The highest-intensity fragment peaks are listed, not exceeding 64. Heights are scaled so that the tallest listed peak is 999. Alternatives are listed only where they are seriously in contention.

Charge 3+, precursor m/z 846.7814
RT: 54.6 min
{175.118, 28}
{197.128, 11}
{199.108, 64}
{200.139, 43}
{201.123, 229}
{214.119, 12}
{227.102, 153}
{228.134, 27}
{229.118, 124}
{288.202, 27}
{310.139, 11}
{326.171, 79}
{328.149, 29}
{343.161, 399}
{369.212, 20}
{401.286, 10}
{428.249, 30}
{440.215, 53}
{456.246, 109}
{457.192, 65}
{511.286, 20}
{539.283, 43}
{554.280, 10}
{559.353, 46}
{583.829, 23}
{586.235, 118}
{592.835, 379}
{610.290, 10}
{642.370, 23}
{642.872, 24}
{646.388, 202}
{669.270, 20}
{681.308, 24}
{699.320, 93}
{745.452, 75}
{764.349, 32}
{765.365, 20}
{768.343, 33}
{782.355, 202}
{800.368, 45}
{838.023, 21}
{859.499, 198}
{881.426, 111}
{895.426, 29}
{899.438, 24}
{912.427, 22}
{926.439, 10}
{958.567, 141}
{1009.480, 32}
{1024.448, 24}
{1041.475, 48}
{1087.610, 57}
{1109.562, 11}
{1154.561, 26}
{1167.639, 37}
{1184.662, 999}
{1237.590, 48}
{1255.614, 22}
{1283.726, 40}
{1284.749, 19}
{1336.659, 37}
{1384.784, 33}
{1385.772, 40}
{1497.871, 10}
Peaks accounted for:
y1 +R: 175.118
y2 +L: 288.202
y3 +I: 401.286
y5 +SA: 559.353
y6 +S: 646.388
y7 +V: 745.452
y8 +N: 859.499
y9 +V: 958.567
y10 +E: 1087.610
y11 +P: 1184.662
y11^2: 592.835
y12 +V: 1283.726
y12^2: 642.370
y13 +T: 1384.784
y14 +L: 1497.871
b2 +DI: 229.118
b3 +N: 343.161
b4 +L: 456.246
b8: 912.427
b9 +E: 1041.475
b10 +L: 1154.561
b11 +T: 1255.614
y11-NH3: 1167.639
y11-H2O^2: 583.829
b7-H2O: 765.365
b9-NH3: 1024.448
b11-H2O: 1237.590
b12-H2O: 1336.659
a2: 201.123
a4: 428.249
int VP: 197.128
int PT: 199.108
int IN-CO: 200.139
int VN: 214.119
int PE: 227.102
int IN: 228.134
int PTE-H2O: 310.139
int VPE: 326.171
int PTE: 328.149
int PEVN: 440.215
int PTEE: 457.192
int PEVNV: 539.283
int PTEEE: 586.235
int PTEEEL: 699.320
y12^2 isotope: 642.872
Match: DINLPTEEELTVPEVNVSSAILR
Match probability: 0.99
Molecular formula: C110H184N28O40 | Monoisotopic mass: 2537.3225 Da | Protein: NADH dehydrogenase [ubiquinone] 1 alpha subcomplex subunit 8 (NEZAVI_LOCUS10602, A0A9P0HGL6) | Species: Nezara viridula | Observed mass: 2537.322 Da | Order taken from the database: D1-I2, P5-E8, S19-A20

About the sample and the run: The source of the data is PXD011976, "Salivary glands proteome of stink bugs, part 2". Biological source: Nezara viridula. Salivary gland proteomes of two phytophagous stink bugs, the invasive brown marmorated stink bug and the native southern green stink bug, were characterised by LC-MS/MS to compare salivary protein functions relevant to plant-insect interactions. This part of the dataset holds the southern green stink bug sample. Sample details: material: salivary glands; sex and stage: mature female; extract: soluble protein extract, trypsin digest. Protease for the digest: trypsin. Note that the instrument was Q Exactive Plus.